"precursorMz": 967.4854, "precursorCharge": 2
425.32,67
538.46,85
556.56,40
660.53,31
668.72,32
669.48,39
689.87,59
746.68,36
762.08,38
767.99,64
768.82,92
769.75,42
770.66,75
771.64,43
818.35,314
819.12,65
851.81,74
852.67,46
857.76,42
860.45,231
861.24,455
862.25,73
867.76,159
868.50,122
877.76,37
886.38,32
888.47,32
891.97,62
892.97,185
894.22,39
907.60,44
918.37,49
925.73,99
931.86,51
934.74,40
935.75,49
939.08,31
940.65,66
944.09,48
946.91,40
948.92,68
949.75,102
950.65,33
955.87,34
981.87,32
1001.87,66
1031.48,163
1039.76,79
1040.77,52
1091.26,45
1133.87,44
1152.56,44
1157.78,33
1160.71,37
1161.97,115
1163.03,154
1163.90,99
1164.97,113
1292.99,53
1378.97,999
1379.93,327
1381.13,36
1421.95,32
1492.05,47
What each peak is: 925.73 (y7); 1039.76 (y8 +N); 1378.97 (y11 +PEL); 1492.05 (y12 +I); 746.68 (y12++); 918.37 (y15++ +EIT); 556.56 (b5); 907.60 (y7-H2O); 538.46 (b5-H2O); 877.76 (b8-H2O); 867.76 (a8); 1040.77 (y8 13C); 1379.93 (y11 13C)
Call: VEITIPELNPEM[+15.9949]DVYR (0.90)
Modified residues: oxidation on M12
Precursor error: +3.1 ppm
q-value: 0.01
Precursor neutral mass: 1932.956 Da

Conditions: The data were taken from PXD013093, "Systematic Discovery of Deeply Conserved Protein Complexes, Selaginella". Derived from Selaginella moellendorffii. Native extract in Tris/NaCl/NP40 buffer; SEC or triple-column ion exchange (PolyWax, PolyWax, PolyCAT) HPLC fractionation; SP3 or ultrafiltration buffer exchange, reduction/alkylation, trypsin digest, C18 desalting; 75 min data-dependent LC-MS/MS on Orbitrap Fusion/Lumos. Sample conditions: run type: fraction series; material: green tissue; extract: native protein extract, size exclusion chromatography; fraction: SEC fraction 04. The digesting enzyme was trypsin. Mass spectrometer used: Orbitrap Fusion Lumos. Expect fragment mass errors of up to 0.5 m/z.